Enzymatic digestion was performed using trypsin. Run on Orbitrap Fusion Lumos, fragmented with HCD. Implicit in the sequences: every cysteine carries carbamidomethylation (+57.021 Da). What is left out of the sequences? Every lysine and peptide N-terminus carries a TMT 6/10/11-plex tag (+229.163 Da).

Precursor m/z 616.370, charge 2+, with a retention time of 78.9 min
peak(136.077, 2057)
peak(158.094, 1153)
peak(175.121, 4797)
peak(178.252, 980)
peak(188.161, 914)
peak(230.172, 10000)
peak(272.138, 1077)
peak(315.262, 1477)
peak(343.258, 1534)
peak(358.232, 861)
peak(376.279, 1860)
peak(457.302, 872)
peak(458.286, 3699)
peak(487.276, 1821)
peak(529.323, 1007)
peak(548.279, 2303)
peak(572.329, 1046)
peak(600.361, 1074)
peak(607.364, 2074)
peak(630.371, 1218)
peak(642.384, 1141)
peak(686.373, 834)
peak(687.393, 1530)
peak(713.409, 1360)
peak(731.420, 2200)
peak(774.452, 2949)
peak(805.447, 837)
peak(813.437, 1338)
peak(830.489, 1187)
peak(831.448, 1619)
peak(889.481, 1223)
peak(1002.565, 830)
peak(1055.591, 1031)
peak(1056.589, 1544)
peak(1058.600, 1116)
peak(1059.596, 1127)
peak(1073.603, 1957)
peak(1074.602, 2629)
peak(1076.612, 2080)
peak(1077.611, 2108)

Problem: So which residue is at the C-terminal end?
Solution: Arginine (R)

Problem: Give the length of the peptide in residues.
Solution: 9 residues long.

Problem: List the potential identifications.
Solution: LDATTVLNR
Confidence: near certain

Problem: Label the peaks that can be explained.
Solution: 158.09 -> y1-NH3 | 175.12 -> y1 | 230.17 -> cleaved tag | 272.14 -> y2-NH3 | 315.26 -> a1 | 343.26 -> b1 | 458.29 -> b2 | 529.32 -> b3 | 607.36 -> p-H2O^2 | 630.37 -> b4 | 713.41 -> b5-H2O | 731.42 -> b5 | 774.45 -> y7 | 830.49 -> b6 | 889.48 -> y8

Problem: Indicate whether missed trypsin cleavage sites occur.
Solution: None were missed.